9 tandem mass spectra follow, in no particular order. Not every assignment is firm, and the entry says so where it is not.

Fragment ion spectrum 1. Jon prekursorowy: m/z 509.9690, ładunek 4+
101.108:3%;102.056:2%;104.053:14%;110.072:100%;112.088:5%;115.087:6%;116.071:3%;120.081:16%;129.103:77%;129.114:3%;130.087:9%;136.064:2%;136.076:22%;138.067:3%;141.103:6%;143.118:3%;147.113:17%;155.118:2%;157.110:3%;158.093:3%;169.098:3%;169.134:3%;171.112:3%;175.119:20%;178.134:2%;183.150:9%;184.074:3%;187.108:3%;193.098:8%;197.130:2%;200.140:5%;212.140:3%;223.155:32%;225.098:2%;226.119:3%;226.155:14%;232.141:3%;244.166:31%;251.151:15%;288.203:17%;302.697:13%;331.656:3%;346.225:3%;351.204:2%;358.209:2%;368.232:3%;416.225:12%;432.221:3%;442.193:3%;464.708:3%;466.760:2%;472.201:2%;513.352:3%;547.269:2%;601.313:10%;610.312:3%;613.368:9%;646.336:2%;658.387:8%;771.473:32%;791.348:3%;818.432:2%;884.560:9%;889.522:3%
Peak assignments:
* 147.113 = y1 +K
* 244.166 = y2 +P
* 432.221 = y4 +GM
* 791.348 = y9
* 464.708 = y10 2+ +H
* 200.140 = b2 +KA
* 184.074 = b3 2+ +S[+79.9663]
* 129.103 = y1-H2O
* 130.087 = y1-NH3
* 226.155 = y2-H2O
* 368.232 = b4-H3PO4
* 101.108 = a1
* 104.053 = immonium M
* 110.072 = immonium H
Possible identities:
1. KAS[+79.9663]VSHSSMGGHGGGMGGMPK - very weak
2. KASVSHSS[+79.9663]MGGHGGGMGGMPK - very weak
3. KASVSHS[+79.9663]SMGGHGGGMGGMPK - very weak
4. KASVS[+79.9663]HSSMGGHGGGMGGMPK - very weak
Organism: Neurospora crassa | Neutral mass: 2035.847 Da

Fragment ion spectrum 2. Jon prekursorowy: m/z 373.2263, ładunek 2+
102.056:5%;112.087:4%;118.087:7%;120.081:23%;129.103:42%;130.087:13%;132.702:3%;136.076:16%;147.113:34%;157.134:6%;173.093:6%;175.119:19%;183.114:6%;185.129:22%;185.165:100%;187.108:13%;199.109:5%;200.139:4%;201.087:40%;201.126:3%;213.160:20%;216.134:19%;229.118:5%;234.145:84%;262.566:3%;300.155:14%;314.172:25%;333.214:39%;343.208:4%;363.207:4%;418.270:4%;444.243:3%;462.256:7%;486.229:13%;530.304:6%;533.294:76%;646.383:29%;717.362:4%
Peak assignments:
* 147.113 = y1 +K
* 234.145 = y2 +S
* 333.214 = y3 +V
* 462.256 = y4 +E
* 533.294 = y5 +A
* 646.383 = y6 +L
* 213.160 = b2 +VL
* 129.103 = y1-H2O
* 130.087 = y1-NH3
* 216.134 = y2-H2O
* 444.243 = y4-H2O
* 185.165 = a2
* 157.134 = int LA-CO
* 173.093 = int AE-CO
* 185.129 = int LA
* 187.108 = int VS
* 201.087 = int AE
* 229.118 = int EV
* 300.155 = int AEV
* 314.172 = int LAE
* 102.056 = immonium E
Possible identities:
1. VLAEVSK - very strong
Organism: Neurospora crassa | Neutral mass: 744.438 Da | Order not fixed by the main ion series: none

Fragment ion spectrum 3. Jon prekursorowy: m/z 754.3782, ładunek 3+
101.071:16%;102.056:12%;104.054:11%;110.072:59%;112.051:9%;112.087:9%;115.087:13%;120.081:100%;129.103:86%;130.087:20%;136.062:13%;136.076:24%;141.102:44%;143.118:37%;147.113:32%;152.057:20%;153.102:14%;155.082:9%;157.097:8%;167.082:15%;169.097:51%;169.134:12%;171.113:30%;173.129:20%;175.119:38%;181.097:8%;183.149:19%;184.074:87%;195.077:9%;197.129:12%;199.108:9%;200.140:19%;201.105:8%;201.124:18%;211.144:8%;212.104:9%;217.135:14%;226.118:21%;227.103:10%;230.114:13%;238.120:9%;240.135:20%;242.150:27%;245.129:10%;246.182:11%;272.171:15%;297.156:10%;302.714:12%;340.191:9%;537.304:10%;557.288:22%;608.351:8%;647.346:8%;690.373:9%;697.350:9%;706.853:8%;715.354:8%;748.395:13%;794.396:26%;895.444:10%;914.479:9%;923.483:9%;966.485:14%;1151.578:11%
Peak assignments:
* 175.119 = y1 +R
* 272.171 = y2 +P
* 557.288 = y5 +PMG
* 715.354 = y7 +AS
* 245.129 = b2 +FP
* 914.479 = b9
* 697.350 = y7-H2O
* 794.396 = y8-H2O
* 895.444 = y9-H3PO4
* 966.485 = y10-H3PO4
* 217.135 = a2
* 242.150 = int AIG
* 104.054 = immonium M
* 112.087 = immonium R-NH3
* 120.081 = immonium F
Possible identities:
1. FPPVTPGFAIGLAT[+79.9663]PASPMGPR - weak
2. FPPVTPGFAIGLATPAS[+79.9663]PMGPR - very weak
Organism: Neurospora crassa | Neutral mass: 2260.113 Da

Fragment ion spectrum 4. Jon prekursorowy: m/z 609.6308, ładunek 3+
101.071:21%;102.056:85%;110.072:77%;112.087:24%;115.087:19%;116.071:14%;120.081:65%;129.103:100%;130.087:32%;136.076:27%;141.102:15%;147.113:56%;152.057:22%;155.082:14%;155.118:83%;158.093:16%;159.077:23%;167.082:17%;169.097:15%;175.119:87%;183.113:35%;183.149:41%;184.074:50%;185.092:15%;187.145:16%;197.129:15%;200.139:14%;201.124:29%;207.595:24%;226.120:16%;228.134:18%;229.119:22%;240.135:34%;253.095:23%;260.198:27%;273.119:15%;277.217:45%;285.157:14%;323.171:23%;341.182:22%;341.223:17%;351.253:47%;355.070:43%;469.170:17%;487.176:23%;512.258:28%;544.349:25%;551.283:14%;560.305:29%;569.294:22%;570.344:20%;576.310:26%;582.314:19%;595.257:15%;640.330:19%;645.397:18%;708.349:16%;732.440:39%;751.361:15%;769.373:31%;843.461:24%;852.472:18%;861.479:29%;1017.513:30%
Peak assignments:
* 147.113 = y1 +K
* 260.198 = y2 +L
* 187.145 = y3 2+ +I
* 544.349 = y5 +GN
* 645.397 = y6 +T
* 861.479 = y8 +ES
* 129.103 = y1-H2O
* 130.087 = y1-NH3
* 843.461 = y8-H2O
* 183.113 = b2-H3PO4
* 240.135 = b3-H3PO4
* 341.182 = b4-H3PO4
* 569.294 = b6-H3PO4
* 640.330 = b7-H3PO4
* 769.373 = b8-H3PO4
* 253.095 = a2
* 273.119 = int TGN
* 285.157 = int GNI
* 341.223 = int NIL
* 102.056 = immonium E
Possible identities:
1. S[+79.9663]IGTIDAEVESTGNILK - moderate
2. SIGT[+79.9663]IDAEVESTGNILK - very weak
Organism: Neurospora crassa | Neutral mass: 1825.871 Da

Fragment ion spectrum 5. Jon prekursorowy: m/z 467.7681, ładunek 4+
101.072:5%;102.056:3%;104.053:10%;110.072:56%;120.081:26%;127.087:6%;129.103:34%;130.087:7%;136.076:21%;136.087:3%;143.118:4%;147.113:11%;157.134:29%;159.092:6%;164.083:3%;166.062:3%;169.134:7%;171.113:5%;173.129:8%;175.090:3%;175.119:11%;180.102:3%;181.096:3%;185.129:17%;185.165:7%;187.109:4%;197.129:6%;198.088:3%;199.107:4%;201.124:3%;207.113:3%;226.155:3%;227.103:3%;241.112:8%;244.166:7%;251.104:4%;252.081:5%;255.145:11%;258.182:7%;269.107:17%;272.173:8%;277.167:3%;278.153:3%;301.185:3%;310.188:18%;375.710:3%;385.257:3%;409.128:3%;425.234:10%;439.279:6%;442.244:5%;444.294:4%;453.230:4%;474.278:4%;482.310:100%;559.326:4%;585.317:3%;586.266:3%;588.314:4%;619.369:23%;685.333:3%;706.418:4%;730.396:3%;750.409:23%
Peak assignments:
* 147.113 = y1 +K
* 129.103 = y1-H2O
* 130.087 = y1-NH3
* 258.182 = y2-NH3
* 185.165 = a2
* 101.072 = immonium Q
* 102.056 = immonium E
* 110.072 = immonium H
* 136.076 = immonium Y
Possible identities:
1. LVQSLAPTVYGHEVVKK - weak
Neutral mass: 1867.043 Da

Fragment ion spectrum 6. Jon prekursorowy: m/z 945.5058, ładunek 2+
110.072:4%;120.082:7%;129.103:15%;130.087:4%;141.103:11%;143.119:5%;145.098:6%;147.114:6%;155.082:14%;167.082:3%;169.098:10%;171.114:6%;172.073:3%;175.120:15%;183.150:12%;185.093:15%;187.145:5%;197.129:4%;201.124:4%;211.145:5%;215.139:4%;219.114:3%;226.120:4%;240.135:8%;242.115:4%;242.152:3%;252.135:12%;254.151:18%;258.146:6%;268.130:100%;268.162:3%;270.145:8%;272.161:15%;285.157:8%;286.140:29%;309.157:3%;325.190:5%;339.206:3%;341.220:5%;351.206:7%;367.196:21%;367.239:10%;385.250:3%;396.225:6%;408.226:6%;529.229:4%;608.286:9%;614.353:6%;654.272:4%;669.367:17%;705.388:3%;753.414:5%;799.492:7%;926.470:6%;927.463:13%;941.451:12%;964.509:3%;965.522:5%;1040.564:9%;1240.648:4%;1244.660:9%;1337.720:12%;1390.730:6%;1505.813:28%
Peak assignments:
* 147.114 = y1 +K
* 1040.564 = y9
* 1337.720 = y12 +PSL
* 669.367 = y12 2+
* 1505.813 = y14 +PA
* 753.414 = y14 2+
* 185.093 = b2 +[+42.0106]-AA
* 286.140 = b3 +T
* 129.103 = y1-H2O
* 130.087 = y1-NH3
* 201.124 = y2-NH3
* 1390.730 = y13-H2O
* 167.082 = b2-H2O
* 268.130 = b3-H2O
* 367.196 = b4-H2O
* 258.146 = a3
* 141.103 = int PA-CO
* 169.098 = int PA
* 197.129 = int VP
* 219.114 = int FA
* 254.151 = int ATV-H2O
* 272.161 = int ATV
* 120.082 = immonium F
Possible identities:
1. [+42.0106]-AATVPAPSLSFSRPTFAK - strong
Organism: Neurospora crassa | Neutral mass: 1888.997 Da | Order not fixed by the main ion series: A1-A2, P5-A6, P7-L9, S10-A17

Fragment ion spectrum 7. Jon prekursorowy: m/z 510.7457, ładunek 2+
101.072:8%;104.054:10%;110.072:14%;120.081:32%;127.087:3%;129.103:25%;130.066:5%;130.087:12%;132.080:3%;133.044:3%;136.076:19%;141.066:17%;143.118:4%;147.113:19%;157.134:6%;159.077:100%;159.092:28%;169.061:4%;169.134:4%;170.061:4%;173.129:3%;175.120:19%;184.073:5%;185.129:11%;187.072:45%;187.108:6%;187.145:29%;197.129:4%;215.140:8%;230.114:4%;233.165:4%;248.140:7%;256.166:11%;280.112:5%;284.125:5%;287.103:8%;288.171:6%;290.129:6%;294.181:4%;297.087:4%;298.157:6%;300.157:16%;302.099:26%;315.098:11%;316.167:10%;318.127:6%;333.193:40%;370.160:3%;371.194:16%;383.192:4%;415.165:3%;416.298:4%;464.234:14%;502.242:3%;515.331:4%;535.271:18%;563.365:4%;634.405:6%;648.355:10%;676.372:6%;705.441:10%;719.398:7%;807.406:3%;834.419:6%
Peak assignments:
* 147.113 = y1 +K
* 333.193 = y2 +W
* 464.234 = y3 +M
* 535.271 = y4 +A
* 648.355 = y5 +L
* 719.398 = y6 +A
* 834.419 = y7 +D
* 187.072 = b2 +DA
* 302.099 = b3 +D
* 129.103 = y1-H2O
* 130.087 = y1-NH3
* 316.167 = y2-NH3
* 169.061 = b2-H2O
* 159.077 = a2
* 157.134 = int AL-CO
* 185.129 = int AL
* 256.166 = int ALA
* 300.157 = int DAL
* 318.127 = int MW
* 371.194 = int ADAL
* 104.054 = immonium M
* 159.092 = immonium W
Possible identities:
1. DADALAMWK - very strong
Organism: Neurospora crassa | Neutral mass: 1019.477 Da | Order not fixed by the main ion series: D1-A2

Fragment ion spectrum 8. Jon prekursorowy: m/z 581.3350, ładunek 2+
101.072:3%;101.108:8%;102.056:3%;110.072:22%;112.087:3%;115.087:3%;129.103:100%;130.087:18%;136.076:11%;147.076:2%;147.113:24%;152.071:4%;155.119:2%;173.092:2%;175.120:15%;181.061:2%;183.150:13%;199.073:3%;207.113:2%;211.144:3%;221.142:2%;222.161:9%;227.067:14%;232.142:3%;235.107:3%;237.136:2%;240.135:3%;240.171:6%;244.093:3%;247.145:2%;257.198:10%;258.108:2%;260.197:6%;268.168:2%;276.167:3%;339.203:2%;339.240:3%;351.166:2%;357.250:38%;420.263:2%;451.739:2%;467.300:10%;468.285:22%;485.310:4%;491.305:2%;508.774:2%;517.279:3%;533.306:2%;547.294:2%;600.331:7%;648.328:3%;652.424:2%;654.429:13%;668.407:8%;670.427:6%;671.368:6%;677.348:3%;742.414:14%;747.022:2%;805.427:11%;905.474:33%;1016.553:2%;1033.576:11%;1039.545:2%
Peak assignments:
* 147.113 = y1 +K
* 260.197 = y2 +L
* 357.250 = y3 +P
* 485.310 = y4 +Q
* 600.331 = y5 +D
* 671.368 = y6 +A
* 742.414 = y7 +A
* 905.474 = y8 +Y
* 1033.576 = y9 +K
* 517.279 = y9 2+
* 257.198 = b2 +KK
* 420.263 = b3 +Y
* 491.305 = b4 +A
* 805.427 = b7 +ADQ
* 451.739 = b8 2+ +P
* 129.103 = y1-H2O
* 130.087 = y1-NH3
* 339.240 = y3-H2O
* 467.300 = y4-H2O
* 468.285 = y4-NH3
* 1016.553 = y9-NH3
* 508.774 = y9-NH3 2+
* 240.171 = b2-NH3
* 101.108 = a1
* 183.150 = int PL-CO
* 207.113 = int YA-CO
* 211.144 = int PL
* 235.107 = int YA
* 244.093 = int DQ
* 258.108 = int AAD
* 339.203 = int QPL
* 101.072 = immonium Q
* 136.076 = immonium Y
Possible identities:
1. KKYAADQPLK - very strong
Organism: Neurospora crassa | Neutral mass: 1160.655 Da | Order not fixed by the main ion series: none

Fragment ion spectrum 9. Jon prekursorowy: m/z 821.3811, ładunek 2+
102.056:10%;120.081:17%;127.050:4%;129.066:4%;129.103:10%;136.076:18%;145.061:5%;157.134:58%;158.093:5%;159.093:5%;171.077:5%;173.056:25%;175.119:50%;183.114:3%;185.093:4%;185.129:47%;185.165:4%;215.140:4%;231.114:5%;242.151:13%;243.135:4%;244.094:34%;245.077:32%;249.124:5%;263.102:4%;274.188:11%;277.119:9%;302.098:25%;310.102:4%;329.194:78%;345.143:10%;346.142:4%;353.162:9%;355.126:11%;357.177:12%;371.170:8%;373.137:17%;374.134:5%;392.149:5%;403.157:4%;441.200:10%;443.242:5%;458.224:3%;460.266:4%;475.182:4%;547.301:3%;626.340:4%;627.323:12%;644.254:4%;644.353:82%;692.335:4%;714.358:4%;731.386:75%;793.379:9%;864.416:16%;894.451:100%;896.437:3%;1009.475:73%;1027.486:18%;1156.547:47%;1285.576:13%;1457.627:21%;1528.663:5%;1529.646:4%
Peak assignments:
* 175.119 = y1 +R
* 274.188 = y2 +V
* 460.266 = y3 +W
* 547.301 = y4 +S
* 644.353 = y5 +P
* 731.386 = y6 +S
* 894.451 = y7 +Y
* 1009.475 = y8 +D
* 1156.547 = y9 +F
* 1285.576 = y10 +E
* 1457.627 = y12 +GD
* 1528.663 = y13 +A
* 185.129 = b2 +IA
* 242.151 = b3 +G
* 357.177 = b4 +D
* 158.093 = y1-NH3
* 443.242 = y3-NH3
* 626.340 = y5-H2O
* 627.323 = y5-NH3
* 714.358 = y6-NH3
* 157.134 = a2
* 129.066 = int AG
* 145.061 = int GD-CO
* 173.056 = int GD
* 185.093 = int SP
* 244.094 = int AGD
* 245.077 = int DE
* 249.124 = int EF-CO
* 263.102 = int FD
* 277.119 = int EF
* 302.098 = int GDE
* 353.162 = int PSW-H2O
* 371.170 = int PSW
* 373.137 = int AGDE
* 374.134 = int DEF-H2O
* 392.149 = int DEF
* 102.056 = immonium E
* 120.081 = immonium F
* 136.076 = immonium Y
* 159.093 = immonium W
Possible identities:
1. IAGDEFDYSPSWVR - very strong
Organism: Neurospora crassa | Neutral mass: 1640.748 Da | Order not fixed by the main ion series: none

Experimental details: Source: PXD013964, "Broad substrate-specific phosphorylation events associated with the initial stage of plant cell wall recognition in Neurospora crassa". Material from Neurospora crassa was analysed. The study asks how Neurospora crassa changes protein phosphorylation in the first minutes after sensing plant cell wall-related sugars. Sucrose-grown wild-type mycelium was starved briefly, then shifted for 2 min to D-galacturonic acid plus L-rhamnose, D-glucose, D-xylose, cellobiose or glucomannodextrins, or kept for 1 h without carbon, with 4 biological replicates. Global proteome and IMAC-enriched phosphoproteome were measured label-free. Digestion was done with trypsin. Mass spectrometer used: Q Exactive.